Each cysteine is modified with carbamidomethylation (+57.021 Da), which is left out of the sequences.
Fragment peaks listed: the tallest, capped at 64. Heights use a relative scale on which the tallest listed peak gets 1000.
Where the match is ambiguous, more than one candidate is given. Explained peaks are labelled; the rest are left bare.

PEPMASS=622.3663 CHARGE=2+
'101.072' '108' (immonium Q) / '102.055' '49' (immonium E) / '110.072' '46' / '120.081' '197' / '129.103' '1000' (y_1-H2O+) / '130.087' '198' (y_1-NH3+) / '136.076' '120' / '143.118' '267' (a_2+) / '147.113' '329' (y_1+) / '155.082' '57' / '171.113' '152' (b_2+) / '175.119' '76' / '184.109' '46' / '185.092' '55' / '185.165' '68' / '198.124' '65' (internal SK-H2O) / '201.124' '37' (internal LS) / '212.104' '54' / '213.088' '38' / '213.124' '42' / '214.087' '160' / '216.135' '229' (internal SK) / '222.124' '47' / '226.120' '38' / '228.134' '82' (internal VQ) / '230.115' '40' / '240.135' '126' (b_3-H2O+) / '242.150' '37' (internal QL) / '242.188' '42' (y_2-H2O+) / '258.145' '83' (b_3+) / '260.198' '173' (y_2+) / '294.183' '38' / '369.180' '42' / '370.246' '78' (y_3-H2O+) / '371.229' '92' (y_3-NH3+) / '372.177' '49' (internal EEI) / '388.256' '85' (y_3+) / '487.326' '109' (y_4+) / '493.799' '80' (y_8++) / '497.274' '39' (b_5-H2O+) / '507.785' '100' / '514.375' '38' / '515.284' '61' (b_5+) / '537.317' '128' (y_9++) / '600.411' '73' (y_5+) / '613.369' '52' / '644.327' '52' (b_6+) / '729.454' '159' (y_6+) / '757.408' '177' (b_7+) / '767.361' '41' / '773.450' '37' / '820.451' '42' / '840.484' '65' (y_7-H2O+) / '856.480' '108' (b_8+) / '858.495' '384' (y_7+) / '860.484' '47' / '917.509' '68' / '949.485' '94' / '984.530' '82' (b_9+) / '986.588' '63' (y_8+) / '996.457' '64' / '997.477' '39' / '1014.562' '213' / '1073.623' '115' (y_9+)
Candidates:
1) GLSKEEIVQLK [99%]
Mods: none | Chemical formula: C55H98N14O18 | Monoisotopic mass: 1242.7184 Da | Precursor error: -0.2 ppm | Bond coverage: 9 of 10 | Protein: Transcription factor MafG (MAFG, O15525) | Protein positions: 43-53 | Measured neutral mass: 1242.718 Da

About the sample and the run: Source organism: Homo sapiens. Sample details: material: cell line; strain: PEO1. Peptides were generated by digestion with trypsin. The data were collected using HCD fragmentation.